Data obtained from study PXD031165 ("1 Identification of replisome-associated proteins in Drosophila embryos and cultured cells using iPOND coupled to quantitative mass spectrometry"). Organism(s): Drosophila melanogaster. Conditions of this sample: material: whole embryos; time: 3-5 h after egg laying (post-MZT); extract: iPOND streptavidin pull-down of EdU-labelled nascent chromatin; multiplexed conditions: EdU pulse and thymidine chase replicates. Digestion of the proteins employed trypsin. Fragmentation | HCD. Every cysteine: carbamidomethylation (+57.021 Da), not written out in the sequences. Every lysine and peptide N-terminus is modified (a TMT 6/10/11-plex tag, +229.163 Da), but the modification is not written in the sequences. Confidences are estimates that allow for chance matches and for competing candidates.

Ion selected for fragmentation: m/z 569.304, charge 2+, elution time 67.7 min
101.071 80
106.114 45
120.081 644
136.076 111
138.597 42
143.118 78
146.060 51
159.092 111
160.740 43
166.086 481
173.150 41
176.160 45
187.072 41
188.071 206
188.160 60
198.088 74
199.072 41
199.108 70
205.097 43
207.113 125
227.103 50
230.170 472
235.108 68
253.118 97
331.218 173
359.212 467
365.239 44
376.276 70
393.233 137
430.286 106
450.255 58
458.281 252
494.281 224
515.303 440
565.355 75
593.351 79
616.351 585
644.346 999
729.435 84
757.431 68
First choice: EVGELQSF
Est. probability: 99%
PTMs: only the fixed ones
Calculated monoisotopic mass: 1136.5916 Da
Share of listed intensity explained: 72%
Bond coverage: 7 of 7
Protein: Replication protein A 70 kDa DNA-binding subunit (RPA1, Q24492)
Position in protein: 309-316
Species: Drosophila melanogaster
Peptide ends: one end was not made by the enzyme
Fragment annotation: 101.071 imm(Q); 120.081 imm(F); 166.086 y1; 187.072 int(GE); 230.170 whole tag; 235.108 y2-H2O; 253.118 y2; 331.218 a1; 359.212 b1; 430.286 a2; 458.281 b2; 515.303 b3; 616.351 a4; 644.346 b4; 729.435 a5; 757.431 b5